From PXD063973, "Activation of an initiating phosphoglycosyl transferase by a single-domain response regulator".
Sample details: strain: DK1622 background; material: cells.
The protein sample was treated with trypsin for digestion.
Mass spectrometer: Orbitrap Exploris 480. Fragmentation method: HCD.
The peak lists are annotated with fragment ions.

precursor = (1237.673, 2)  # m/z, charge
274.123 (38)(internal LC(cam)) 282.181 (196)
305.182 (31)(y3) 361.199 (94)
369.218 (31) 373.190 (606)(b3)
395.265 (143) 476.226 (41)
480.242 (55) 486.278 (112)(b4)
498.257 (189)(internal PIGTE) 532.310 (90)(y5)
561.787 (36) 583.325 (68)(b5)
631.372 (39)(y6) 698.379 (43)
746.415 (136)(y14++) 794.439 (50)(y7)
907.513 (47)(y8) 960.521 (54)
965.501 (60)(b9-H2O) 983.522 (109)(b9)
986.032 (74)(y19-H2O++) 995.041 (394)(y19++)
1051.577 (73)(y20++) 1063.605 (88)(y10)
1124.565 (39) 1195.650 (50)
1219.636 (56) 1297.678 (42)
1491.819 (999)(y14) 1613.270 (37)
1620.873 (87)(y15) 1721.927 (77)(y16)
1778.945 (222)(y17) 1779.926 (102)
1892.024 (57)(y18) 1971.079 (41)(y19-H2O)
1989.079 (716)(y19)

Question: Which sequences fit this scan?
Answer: VLC(cam)IPIGTEPPYAGVLYVNLSAK
Confidence in the match: 0.99